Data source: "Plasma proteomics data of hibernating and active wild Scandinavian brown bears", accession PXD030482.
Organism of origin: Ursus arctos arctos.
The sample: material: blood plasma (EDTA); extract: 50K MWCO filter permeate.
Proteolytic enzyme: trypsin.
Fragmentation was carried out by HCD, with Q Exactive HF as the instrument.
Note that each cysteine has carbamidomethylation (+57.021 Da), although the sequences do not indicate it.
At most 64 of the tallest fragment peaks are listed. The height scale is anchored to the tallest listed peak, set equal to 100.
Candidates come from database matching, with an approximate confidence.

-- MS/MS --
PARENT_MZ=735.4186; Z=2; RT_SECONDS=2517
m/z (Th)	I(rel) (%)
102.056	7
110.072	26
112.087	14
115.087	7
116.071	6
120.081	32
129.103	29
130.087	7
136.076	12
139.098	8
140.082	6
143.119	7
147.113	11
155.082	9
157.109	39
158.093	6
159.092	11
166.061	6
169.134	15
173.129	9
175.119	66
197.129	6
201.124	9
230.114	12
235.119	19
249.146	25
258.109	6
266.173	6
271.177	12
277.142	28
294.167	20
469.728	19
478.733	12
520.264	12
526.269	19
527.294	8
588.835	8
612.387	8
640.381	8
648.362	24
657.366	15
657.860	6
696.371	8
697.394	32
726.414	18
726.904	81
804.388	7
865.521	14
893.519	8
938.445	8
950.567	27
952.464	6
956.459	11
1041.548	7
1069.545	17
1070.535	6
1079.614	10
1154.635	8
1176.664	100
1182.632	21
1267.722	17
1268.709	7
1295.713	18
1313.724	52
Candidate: RHPEYSVSLLLR, firm, 99%
Modifications: none
Formula: C66H108N20O18
Monoisotopic mass: 1468.8150 Da
Error: +5.2 ppm
Explained intensity: 71%
Bonds covered: 8 of 11
Measured neutral mass: 1468.823 Da
Order taken from the database: Y5-S8
Fragment matches: 102.06 is immonium E | 110.07 is immonium H | 112.09 is immonium R-NH3 | 136.08 is immonium Y | 157.11 is y1-H2O | 158.09 is y1-NH3 | 173.13 is internal SL-CO | 175.12 is y1 | 201.12 is internal SL | 235.12 is internal HP | 266.17 is a2 | 271.18 is y2-NH3 | 277.14 is b2-NH3 | 294.17 is b2 | 469.73 is b8-H2O^2 | 478.73 is b8^2 | 520.26 is b4 | 526.27 is b9-H2O^2 | 588.84 is y10^2 | 648.36 is b11^2 | 657.37 is y11^2 | 726.41 is p-H2O^2 | 726.90 is p-NH3^2 | 938.45 is b8-H2O | 950.57 is y8 | 956.46 is b8 | 1041.55 is a9 | 1069.55 is b9 | 1079.61 is y9 | 1154.64 is a10 | 1176.66 is y10 | 1182.63 is b10 | 1267.72 is a11 | 1295.71 is b11 | 1313.72 is y11